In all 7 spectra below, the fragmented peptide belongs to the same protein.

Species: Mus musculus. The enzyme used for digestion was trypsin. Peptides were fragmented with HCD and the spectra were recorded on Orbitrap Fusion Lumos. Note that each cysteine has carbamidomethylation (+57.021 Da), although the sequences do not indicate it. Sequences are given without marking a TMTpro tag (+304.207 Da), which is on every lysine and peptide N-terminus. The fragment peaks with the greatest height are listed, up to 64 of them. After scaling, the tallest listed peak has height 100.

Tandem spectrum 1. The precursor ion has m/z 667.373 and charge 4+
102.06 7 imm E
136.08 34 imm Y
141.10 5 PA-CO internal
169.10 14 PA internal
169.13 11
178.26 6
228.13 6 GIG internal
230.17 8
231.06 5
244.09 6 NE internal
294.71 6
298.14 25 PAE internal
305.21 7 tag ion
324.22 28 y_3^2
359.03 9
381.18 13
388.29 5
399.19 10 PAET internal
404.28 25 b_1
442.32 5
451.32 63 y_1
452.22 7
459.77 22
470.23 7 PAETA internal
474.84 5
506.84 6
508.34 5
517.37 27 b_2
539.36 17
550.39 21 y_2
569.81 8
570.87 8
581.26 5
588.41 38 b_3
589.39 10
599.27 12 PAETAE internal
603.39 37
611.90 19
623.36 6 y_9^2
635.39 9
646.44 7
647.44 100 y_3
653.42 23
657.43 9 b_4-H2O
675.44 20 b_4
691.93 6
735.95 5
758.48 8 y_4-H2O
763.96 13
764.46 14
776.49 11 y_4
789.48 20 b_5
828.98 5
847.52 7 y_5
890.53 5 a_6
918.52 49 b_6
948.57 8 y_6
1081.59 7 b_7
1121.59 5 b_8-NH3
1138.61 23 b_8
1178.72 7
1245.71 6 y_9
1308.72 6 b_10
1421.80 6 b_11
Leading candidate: VLASNEYGIGLPAETAEPVK, highly likely, 90%

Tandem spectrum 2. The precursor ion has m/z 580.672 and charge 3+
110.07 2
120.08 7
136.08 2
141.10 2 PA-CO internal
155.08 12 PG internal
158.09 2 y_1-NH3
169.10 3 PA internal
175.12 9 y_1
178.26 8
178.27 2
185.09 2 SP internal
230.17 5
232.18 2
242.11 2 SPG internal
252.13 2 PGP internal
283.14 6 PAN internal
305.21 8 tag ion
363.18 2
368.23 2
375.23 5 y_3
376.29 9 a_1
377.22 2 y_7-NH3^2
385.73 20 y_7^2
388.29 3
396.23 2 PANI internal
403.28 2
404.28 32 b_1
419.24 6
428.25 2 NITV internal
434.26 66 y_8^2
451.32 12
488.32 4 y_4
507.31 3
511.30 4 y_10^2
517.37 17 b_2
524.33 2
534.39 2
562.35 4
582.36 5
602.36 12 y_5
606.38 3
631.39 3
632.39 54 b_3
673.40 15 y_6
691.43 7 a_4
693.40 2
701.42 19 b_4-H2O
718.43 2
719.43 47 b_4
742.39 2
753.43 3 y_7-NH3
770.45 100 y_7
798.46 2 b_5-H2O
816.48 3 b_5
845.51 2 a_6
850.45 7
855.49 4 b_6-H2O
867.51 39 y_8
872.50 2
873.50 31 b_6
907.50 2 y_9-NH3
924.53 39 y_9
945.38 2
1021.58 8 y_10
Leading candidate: VLDSPGPPANITVR, almost certain, 99%

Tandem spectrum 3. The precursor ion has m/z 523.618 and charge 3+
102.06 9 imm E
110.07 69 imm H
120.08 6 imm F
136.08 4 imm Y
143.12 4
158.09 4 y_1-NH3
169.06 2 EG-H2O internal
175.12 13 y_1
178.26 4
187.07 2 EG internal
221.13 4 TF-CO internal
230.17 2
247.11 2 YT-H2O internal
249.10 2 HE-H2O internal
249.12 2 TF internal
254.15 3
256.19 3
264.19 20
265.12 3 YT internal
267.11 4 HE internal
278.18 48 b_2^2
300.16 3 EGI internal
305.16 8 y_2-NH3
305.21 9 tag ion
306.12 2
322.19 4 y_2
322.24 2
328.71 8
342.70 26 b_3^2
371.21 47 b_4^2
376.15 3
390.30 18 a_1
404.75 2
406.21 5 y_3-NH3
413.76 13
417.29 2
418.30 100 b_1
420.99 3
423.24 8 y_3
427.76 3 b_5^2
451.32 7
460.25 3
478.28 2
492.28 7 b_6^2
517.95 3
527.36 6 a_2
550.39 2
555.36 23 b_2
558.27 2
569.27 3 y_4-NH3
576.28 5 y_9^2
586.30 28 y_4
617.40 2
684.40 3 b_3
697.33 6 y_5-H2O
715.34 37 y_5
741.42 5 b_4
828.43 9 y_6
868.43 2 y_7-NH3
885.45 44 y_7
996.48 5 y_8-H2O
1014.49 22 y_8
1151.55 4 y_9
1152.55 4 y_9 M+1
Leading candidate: LHEGIEYTFR, almost certain, 99%

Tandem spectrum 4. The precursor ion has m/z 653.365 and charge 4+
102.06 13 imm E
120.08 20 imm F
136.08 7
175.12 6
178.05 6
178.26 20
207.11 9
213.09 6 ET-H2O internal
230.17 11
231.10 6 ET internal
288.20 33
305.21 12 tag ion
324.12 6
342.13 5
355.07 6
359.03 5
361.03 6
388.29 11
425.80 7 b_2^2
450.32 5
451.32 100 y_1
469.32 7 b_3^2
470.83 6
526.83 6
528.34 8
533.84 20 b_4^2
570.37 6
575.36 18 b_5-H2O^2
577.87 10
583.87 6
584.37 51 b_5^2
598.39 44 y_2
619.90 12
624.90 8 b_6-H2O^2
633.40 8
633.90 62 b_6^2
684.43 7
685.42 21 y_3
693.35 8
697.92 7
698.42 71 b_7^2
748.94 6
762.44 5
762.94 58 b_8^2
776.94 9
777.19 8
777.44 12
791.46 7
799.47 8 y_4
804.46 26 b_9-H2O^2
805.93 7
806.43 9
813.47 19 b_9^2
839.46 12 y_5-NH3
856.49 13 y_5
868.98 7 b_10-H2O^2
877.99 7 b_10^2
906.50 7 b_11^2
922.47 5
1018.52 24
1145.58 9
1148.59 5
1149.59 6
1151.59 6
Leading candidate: KLSETVEETEGNSFK, almost certain, 99%

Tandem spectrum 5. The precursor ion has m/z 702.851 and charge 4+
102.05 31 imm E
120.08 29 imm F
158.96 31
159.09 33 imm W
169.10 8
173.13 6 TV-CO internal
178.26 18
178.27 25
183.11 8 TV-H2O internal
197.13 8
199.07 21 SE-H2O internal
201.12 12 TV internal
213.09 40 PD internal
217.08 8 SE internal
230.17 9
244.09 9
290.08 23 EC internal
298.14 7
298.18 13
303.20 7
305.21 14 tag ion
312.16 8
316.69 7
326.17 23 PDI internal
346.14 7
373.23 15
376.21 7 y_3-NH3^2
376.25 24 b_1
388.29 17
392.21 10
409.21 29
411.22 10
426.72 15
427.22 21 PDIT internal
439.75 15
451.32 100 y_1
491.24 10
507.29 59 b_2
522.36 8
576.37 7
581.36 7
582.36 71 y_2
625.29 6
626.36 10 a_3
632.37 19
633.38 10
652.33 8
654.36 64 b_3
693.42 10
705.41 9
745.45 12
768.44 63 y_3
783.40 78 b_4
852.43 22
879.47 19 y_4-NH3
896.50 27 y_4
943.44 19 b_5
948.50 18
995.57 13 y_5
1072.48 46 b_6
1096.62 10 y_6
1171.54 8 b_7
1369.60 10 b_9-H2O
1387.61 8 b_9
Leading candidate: AMFECEVSEPDITVQWMK, highly likely, 90%

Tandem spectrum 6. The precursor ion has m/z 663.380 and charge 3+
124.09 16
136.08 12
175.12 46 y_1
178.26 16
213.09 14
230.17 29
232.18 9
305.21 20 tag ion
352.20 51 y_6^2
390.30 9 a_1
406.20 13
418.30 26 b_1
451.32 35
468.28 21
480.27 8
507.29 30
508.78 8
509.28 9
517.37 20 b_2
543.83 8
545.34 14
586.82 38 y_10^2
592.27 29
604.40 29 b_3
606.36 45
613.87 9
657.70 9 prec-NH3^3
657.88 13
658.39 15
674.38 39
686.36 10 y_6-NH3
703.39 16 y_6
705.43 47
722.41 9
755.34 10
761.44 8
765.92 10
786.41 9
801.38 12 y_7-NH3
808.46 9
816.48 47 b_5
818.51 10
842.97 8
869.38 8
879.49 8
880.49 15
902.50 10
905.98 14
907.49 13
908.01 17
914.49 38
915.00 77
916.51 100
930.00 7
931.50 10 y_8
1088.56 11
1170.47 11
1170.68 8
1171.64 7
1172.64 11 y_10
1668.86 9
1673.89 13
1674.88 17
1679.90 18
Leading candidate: IVSPDLQLDASVRDR, highly likely, 90%

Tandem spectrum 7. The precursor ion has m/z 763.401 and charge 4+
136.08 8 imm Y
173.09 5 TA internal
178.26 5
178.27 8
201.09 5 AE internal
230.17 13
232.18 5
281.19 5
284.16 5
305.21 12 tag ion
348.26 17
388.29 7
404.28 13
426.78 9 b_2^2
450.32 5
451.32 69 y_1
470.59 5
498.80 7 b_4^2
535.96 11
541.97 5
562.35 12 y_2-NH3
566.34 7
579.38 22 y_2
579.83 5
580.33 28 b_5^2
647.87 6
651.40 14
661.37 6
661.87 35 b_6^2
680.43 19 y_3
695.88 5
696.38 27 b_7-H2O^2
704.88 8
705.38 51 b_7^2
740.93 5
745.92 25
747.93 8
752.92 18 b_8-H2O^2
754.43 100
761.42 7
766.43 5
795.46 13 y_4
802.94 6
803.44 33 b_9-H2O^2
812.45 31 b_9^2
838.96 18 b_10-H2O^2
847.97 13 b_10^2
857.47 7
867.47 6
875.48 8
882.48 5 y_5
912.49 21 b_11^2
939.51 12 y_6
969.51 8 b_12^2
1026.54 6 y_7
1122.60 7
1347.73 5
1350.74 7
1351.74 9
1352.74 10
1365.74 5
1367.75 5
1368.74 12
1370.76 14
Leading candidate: KDSGYYSLTAENSSGSDTQK, almost certain, 99%

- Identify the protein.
  Titin (Ttn, A2ASS6).